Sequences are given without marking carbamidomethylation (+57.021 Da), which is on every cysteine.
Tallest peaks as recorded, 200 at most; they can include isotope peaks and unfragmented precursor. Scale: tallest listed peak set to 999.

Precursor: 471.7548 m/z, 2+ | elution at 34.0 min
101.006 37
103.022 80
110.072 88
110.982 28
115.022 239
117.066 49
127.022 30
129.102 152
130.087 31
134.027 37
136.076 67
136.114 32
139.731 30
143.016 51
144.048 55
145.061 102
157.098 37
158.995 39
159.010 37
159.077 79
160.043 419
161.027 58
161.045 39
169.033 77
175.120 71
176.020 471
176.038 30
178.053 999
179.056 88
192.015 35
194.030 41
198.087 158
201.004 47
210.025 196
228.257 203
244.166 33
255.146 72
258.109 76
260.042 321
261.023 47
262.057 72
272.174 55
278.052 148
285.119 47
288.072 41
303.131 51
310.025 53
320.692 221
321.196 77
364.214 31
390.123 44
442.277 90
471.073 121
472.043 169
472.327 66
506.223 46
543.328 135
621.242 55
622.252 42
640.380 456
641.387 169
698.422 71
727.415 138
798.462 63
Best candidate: GSASPTGLPR
Match confidence: very strong
Modifications: none
Monoisotopic mass: 941.4930 Da
Error: +2.1 ppm
Cleavages seen: 7 of 9
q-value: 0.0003
Neutral mass: 941.495 Da
Residues the ladder does not order: G1-S2, G7-L8
Ions assigned: a2 = 117.066 | b2 = 145.061 | y1 = 175.120 | b3-H2O = 198.087 | y2-NH3 = 255.146 | y2 = 272.174 | b4-H2O = 285.119 | b4 = 303.131 | y6^2 = 320.692 | y6^2 M+1 = 321.196 | y7^2 = 364.214 | y4 = 442.277 | y5 = 543.328 | y6 = 640.380 | y6 M+1 = 641.387 | y7 = 727.415 | y8 = 798.462

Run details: Taxon: Temnothorax nylanderi. Proteins were subjected to digestion with trypsin. Acquired on Q Exactive HF with HCD.